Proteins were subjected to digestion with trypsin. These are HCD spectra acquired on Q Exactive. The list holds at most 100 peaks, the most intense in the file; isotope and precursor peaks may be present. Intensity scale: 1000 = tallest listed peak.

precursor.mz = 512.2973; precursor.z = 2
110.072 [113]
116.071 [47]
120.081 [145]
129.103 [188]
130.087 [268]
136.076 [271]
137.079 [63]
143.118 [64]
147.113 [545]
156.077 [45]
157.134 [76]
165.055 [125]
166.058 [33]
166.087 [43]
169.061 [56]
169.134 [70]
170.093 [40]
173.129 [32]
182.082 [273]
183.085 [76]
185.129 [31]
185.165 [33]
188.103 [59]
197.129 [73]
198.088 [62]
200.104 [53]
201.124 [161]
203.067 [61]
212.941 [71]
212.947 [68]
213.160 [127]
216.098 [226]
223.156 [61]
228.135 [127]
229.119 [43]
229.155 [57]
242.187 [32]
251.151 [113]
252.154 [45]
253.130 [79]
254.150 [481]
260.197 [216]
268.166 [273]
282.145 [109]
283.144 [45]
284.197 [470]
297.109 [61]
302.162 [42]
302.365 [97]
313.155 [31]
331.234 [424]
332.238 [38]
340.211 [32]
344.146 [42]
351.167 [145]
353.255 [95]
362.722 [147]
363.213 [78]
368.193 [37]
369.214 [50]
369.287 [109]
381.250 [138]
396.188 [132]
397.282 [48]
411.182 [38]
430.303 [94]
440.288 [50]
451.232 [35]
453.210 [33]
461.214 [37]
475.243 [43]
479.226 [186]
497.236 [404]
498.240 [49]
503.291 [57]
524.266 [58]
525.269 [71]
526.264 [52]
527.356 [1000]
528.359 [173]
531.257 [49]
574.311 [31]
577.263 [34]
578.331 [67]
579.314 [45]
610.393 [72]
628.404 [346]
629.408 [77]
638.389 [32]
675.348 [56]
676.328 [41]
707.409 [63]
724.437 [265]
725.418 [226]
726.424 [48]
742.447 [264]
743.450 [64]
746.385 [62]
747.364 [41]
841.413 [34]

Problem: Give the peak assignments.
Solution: y1 +K (147.113) | y2 +L (260.197) | y3 +A (331.234) | y4 +V (430.303) | y5 +P (527.356) | y6 +T (628.404) | y7 +N (742.447) | b2 +[-17.0265]-QG (169.061) | b3 +I (282.145) | b4 +N (396.188) | b5 +T (497.236) | y1-H2O (129.103) | y1-NH3 (130.087) | y2-H2O (242.187) | y6-H2O (610.393) | y7-H2O (724.437) | y7-NH3 (725.418) | y7-H2O^2 (362.722) | y7-NH3^2 (363.213) | b5-H2O (479.226) | b6-NH3 (577.263) | b7-H2O (675.348) | b7-NH3 (676.328) | b8-H2O (746.385) | b8-NH3 (747.364) | a3 (254.150) | a4 (368.193) | precursor-H2O^2 (503.291) | int. AL-CO (157.134) | int. PV-CO (169.134) | int. AL (185.129) | int. NT-CO (188.103) | int. PV (197.129) | int. NT-H2O (198.088) | int. NT (216.098) | int. IN (228.135) | int. PVA (268.166) | int. VAL (284.197) | int. TPVA (369.214) | int. PVAL (381.250) | y3 13C (332.238) | b5 13C (498.240) | y5 13C (528.359) | y6 13C (629.408) | y7-NH3 13C (726.424) | y7 13C (743.450)

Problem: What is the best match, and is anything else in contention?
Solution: [-17.0265]-QGINTPVALK
Probability correct: 99%
Could also be: none